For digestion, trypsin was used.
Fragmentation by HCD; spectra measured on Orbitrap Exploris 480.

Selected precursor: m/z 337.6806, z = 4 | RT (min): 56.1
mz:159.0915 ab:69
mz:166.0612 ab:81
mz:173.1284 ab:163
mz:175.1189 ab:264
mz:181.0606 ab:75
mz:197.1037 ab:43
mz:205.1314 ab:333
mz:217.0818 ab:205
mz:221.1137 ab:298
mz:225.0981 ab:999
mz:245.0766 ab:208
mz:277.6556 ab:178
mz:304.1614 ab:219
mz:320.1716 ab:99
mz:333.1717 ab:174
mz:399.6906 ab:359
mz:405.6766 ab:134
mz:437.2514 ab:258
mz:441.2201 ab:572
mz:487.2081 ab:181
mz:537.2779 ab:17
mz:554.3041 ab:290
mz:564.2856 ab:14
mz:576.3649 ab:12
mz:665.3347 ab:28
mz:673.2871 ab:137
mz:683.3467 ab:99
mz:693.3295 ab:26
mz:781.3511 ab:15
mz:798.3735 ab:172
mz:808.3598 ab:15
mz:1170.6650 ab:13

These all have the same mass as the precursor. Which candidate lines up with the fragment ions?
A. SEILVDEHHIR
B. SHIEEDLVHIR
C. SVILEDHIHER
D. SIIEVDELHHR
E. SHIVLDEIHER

SHIVLDEIHER, listed as E. Ion matches (b and y): 2 for A, 2 for B, 6 for C, 1 for D and 11 for E.

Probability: 0.99
Ion assignments: y1 at 175.1189; a2 at 197.1037; internal DE-28 at 217.0818; y3^2+ at 221.1137; b2 at 225.0981; internal DE at 245.0766; y4^2+ at 277.6556; y2 at 304.1614; b3-18 at 320.1716; y6^2+ at 399.6906; b4 at 437.2514; y3 at 441.2201; y4-17 at 537.2779; y4 at 554.3041; y5-18 at 665.3347; y5 at 683.3467; y6-17 at 781.3511; y6 at 798.3735